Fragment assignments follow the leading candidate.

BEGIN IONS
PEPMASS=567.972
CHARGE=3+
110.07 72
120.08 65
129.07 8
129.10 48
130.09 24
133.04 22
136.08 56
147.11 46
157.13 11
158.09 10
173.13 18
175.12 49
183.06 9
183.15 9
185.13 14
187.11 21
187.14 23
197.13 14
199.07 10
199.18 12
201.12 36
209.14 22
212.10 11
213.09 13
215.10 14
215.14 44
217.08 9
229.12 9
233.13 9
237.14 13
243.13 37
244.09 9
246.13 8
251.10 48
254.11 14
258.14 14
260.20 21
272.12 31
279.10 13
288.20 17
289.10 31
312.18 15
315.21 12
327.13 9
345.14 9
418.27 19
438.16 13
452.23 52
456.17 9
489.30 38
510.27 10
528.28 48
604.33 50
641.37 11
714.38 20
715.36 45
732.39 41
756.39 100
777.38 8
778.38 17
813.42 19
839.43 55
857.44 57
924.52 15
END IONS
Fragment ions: 147.11 -> y1 | 260.20 -> y2 | 418.27 -> y4 | 489.30 -> y5 | 604.33 -> y6 | 732.39 -> y7 | 528.28 -> b4 | 756.39 -> b6 | 857.44 -> b7 | 129.10 -> y1-H2O | 130.09 -> y1-NH3 | 201.12 -> y4-NH3++ | 714.38 -> y7-H2O | 715.36 -> y7-NH3 | 510.27 -> b4-H2O | 312.18 -> b5-H2O++ | 839.43 -> b7-H2O | 244.09 -> int(DAG) | 345.14 -> int(DAGT)
Sequence: ERLEIDTLQDAGTLK [99%]
PTMs: none
Share of listed intensity explained: 42%
Bonds covered: 9 of 14
Precursor neutral mass: 1700.894 Da
Residues the ladder does not order: E1-E4, I5-D6, G12-T13

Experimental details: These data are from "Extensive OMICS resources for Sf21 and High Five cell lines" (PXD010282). Species listed for the study: Spodoptera frugiperda and Trichoplusia ni. Conditions of this sample: strain: Sf21; material: cells; extract: tryptic peptides, high pH reversed-phase prefractionated; method: MaxQuant Andromeda peak list, HCD FTMS. Proteins were digested with trypsin. Processing: isotope clusters collapsed and converted to charge 1; other peaks left as measured.